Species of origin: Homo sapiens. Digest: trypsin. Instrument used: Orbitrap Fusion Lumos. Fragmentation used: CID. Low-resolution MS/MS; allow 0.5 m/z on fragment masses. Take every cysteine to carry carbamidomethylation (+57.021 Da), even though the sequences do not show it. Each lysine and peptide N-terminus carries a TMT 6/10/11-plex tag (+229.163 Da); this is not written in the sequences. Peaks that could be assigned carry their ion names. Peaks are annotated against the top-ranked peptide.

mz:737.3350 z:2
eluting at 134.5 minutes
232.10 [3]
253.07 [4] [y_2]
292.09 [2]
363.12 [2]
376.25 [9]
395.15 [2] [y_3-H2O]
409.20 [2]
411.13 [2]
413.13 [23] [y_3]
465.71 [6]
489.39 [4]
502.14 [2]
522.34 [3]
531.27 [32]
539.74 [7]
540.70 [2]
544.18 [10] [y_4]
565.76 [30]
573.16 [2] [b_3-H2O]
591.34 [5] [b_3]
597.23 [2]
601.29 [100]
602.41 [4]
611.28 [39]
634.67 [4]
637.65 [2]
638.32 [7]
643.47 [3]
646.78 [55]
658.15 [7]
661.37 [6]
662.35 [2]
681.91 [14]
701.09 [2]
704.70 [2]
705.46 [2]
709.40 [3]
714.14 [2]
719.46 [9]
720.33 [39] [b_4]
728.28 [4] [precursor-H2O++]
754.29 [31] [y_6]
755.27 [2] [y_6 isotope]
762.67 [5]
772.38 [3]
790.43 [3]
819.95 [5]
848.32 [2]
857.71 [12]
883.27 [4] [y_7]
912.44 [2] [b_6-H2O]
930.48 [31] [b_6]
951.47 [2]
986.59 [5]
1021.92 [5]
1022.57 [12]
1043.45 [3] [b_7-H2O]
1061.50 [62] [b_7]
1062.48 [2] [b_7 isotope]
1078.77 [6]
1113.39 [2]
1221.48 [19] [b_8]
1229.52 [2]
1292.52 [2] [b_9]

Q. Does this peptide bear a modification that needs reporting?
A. None.

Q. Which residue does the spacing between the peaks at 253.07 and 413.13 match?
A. The step is 160.06; cysteine (C) with carbamidomethylation has residue mass 160.03 and matches it.

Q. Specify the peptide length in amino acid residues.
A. Peptide length = 10 residues.

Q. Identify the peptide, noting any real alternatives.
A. MTEEPLMCAY
Confidence: 0.99